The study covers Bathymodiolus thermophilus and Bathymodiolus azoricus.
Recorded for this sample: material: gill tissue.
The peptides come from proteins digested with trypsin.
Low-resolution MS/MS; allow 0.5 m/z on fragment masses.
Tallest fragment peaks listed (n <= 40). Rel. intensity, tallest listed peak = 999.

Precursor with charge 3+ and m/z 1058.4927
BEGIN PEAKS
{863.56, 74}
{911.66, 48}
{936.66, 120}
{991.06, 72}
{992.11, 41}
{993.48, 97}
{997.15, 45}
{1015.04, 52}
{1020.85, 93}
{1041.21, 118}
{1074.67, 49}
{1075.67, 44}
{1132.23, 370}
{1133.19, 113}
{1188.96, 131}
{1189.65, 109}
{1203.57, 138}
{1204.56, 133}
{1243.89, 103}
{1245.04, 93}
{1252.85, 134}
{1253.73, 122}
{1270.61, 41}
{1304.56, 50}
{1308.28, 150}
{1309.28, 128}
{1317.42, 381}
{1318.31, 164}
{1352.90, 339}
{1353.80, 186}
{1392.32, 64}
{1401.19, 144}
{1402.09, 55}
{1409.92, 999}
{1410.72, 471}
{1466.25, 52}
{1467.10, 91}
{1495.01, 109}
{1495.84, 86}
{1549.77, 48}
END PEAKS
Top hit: NAGINAEQIDYINAHGTSTPAGDQAETDATK
Assignment confidence: 0.99
Modifications: none
Theoretical neutral mass: 3172.4545 Da
Cleavages seen: 16 of 30
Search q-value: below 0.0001
Ion assignments:
* 1409.92 = y27^2
* 1317.42 = y25^2
* 1132.23 = y22^2
* 1352.90 = y26^2
* 1308.28 = y25-H2O^2
* 1203.57 = y12
* 1252.85 = y24^2
* 1188.96 = y23^2
* 936.66 = y19^2
* 1495.01 = y29^2
* 1189.65 = b11
* 1020.85 = y30^3
* 863.56 = y8
* 1466.25 = y28^2
* 1304.56 = y13
* 1074.67 = y21^2
* 911.66 = b9
* 1549.77 = y16